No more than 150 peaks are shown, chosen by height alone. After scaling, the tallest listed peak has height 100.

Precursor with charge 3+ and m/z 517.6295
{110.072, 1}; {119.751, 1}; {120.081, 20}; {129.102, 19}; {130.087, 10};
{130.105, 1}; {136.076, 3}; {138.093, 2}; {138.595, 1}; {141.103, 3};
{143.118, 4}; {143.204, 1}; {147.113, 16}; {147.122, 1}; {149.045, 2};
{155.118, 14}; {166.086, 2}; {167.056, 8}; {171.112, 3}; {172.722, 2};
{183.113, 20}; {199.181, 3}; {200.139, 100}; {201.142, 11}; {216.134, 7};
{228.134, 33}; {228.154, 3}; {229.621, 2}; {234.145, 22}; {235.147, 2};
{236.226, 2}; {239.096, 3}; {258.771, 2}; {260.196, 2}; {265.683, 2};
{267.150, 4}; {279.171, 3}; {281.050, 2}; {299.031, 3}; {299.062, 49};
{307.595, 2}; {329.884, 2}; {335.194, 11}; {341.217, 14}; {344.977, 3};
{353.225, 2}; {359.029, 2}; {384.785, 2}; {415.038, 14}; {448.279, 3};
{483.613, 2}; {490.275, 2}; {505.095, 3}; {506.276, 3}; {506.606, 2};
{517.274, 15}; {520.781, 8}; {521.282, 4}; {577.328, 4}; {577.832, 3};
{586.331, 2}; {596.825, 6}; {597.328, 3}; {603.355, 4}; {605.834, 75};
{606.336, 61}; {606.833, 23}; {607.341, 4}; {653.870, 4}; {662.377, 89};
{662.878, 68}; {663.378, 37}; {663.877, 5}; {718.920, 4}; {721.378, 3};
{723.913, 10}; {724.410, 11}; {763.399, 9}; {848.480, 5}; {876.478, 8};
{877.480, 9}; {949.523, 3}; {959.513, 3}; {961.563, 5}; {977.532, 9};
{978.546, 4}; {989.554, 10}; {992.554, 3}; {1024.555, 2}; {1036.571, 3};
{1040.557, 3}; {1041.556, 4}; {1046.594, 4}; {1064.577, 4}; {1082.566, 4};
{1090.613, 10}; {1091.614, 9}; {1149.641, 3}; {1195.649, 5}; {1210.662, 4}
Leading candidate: NLIGIYRLC(cam)LTSK - secure, 99%
Mass error: +1.1 ppm; Backbone bonds with an ion: 9 of 12; Protein match: Insulin receptor substrate 1 (IRS1, P35568); Protein positions: 178-190; Order not shown by the fragments: Y6-C9
Fragment matches:
129.102	y(1)-H2O+
130.087	y(1)-NH3+
130.105	y(1)-H2O+ isotope
136.076	Imm-Y
143.118	IG-CO internal
147.113	y(1)+
171.112	IG internal
200.139	a(2)+
201.142	a(2)+ isotope
216.134	y(2)-H2O+
228.134	b(2)+
234.145	y(2)+
235.147	y(2)+ isotope
335.194	y(3)+
341.217	b(3)+
448.279	y(4)+
490.275	GIYR internal
520.781	y(8)++
521.282	y(8)++ isotope
577.328	y(9)++
577.832	y(9)++ isotope
596.825	y(10)-H2O++
597.328	y(10)-H2O++ isotope
605.834	y(10)++
606.336	y(10)++ isotope
606.833	y(10)++ 2nd isotope
607.341	y(10)++ 3rd isotope
653.870	y(11)-NH3++
662.377	y(11)++
662.878	y(11)++ isotope
663.378	y(11)++ 2nd isotope
663.877	y(11)++ 3rd isotope
718.920	y(12)++
1040.557	y(8)+
1041.556	y(8)+ isotope
1210.662	y(10)+

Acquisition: Taxon: Homo sapiens. Conditions of this sample: strain: U2OS; extract: His10-SUMO-2 conjugate purification (denaturing). Digestion: trypsin. Fragmentation technique: HCD.